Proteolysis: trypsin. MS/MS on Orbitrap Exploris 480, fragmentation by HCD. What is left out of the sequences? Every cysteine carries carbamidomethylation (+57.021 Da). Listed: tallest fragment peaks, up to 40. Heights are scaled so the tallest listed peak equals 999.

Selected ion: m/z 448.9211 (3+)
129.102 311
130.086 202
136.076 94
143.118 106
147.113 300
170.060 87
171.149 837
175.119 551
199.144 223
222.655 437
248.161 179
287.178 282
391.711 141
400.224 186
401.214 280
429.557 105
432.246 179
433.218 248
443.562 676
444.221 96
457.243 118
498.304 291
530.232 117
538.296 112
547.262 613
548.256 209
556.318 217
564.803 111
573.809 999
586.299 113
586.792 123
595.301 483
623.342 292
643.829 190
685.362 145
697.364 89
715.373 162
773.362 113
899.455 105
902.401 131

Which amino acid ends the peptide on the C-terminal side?
Lysine (K)

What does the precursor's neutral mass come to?
The value is 1343.741 Da, the product of (m/z − 1.00728) and 3.

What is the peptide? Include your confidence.
VVAESRLGTPSTK [99%]

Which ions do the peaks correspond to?
y(1)-H2O: 129.102
y(1)-NH3: 130.086
y(1): 147.113
a(2): 171.149
b(2): 199.144
y(2): 248.161
y(4): 432.246
internal AESR: 444.221
y(10) 2+: 538.296
y(11)-H2O 2+: 564.803
y(11) 2+: 573.809
y(12) 2+: 623.342

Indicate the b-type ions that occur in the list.
b2.

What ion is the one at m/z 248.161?
m/z 248.161 corresponds to y(2), i.e. the last 2 residues (TK), charge 1+.

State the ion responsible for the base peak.
m/z: 573.809 | Ion: y(11) 2+ | Description: the last 11 residues (AESRLGTPSTK), charge 2+